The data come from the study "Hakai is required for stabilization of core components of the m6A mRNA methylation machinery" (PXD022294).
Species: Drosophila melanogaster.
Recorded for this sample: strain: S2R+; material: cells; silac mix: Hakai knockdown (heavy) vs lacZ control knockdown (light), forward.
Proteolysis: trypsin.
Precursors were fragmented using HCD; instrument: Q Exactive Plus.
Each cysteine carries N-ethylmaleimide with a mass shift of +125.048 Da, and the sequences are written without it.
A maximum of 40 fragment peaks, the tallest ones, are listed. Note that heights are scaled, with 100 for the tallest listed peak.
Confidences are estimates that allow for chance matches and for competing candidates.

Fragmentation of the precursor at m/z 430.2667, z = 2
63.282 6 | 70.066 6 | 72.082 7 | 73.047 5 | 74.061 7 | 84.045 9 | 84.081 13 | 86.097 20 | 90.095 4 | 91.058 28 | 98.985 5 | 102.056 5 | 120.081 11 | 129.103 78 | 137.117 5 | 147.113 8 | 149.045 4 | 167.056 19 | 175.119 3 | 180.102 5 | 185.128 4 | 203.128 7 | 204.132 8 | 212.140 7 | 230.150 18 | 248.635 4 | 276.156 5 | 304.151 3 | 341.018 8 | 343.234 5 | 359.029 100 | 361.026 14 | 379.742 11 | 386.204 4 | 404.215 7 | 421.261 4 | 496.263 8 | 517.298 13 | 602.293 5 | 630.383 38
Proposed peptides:
1) TKLIQEK (0.99)
Molecular formula: C38H70N10O12
Calculated monoisotopic mass: 858.5175 Da
Precursor error: +1.6 ppm
Cleavages seen: 6 of 6
Order taken from the database: none
Marked peaks: y1 (147.113), y2 (276.156), y3 (404.215), y4 (517.298), y5 (630.383), y6++ (379.742), b2 (230.150), b3 (343.234), y1-H2O (129.103), y3-H2O (386.204), b2-H2O (212.140), a1 (74.061), precursor-H2O++ (421.261), immonium E-H2O (84.045), immonium K-NH3 (84.081), immonium L/I (86.097), immonium E (102.056)